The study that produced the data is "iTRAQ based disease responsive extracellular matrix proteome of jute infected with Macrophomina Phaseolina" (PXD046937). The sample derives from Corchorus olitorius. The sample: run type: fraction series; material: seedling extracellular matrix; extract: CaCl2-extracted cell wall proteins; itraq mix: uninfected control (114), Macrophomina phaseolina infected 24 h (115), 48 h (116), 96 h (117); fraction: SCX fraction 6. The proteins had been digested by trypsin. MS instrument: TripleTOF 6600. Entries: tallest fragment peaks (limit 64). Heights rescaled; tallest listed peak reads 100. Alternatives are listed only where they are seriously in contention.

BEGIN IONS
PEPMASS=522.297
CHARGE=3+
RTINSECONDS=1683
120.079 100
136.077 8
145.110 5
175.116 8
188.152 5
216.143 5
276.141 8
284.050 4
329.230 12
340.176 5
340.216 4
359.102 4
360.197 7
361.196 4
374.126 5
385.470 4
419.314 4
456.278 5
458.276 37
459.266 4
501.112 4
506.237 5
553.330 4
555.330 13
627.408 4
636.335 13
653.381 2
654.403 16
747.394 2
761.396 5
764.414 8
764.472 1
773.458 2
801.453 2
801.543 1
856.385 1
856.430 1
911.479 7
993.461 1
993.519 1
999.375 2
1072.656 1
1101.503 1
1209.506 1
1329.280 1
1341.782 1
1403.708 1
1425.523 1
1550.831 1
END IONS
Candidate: (itraq4)-ALEPVFQIYGQR
ID confidence: 0.99
Elemental formula: C70[13C]3H113N18[15N]O19 | Theoretical neutral mass: 1563.8531 Da | Intensity explained: 77% | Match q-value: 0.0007 | Species: Corchorus olitorius | Precursor neutral mass: 1563.869 Da | Residues whose order the peaks leave open: I8-Y9, G10-Q11
Ions assigned:
m/z 120.079: immonium F
m/z 458.276: b3
m/z 654.403: b5
m/z 555.330: b4
m/z 636.335: y5
m/z 329.230: b2
m/z 136.077: immonium Y
m/z 175.116: y1
m/z 764.414: y6
m/z 360.197: y3
m/z 911.479: y7
m/z 145.110: tag ion
m/z 188.152: a1
m/z 216.143: b1
m/z 506.237: y4-NH3
m/z 361.196: y3 13C
m/z 747.394: y6-NH3
m/z 773.458: a6
m/z 801.453: b6
m/z 993.519: y8-NH3